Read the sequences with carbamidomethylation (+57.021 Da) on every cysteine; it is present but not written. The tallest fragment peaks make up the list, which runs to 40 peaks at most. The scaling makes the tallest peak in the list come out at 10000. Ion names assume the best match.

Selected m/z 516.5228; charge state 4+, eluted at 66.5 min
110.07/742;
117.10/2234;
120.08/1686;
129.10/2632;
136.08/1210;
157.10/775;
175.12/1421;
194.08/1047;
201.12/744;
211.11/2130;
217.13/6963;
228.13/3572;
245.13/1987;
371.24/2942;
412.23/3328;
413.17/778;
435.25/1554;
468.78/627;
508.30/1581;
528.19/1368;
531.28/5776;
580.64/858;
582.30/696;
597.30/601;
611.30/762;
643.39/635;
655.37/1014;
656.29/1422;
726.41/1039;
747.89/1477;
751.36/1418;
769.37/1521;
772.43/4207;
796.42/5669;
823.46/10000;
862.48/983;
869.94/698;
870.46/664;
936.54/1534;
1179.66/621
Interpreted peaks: y1 175.12, y3 371.24, y4 508.30, y5 655.37, y6 726.41, y7 823.46, y7++ 412.23, y8 936.54, y8++ 468.78, y10 1179.66, y13++ 747.89, y14++ 796.42, y14+++ 531.28, b2 228.13, b16+++ 597.30, b2-NH3 211.11, int PF-CO 217.13, int PF 245.13, int PGEE 413.17, int PGEED 528.19, int PGEEDK 656.29, immonium H 110.07, immonium F 120.08
ID: VQPFPGEEDKLPAFHPVR [firm, 99%]
PTMs: none | Precursor mass error: -0.7 ppm | Share of listed intensity explained: 72% | Stretches of unproven order: V1-Q2, P3-F4, G6-E8, D9-K10

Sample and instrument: The sample was obtained from Toxoplasma gondii ME49. Recorded for this sample: strain: ME49; extract: in-gel tryptic digest. The peptides come from proteins digested with trypsin. Note that the instrument was Orbitrap Eclipse.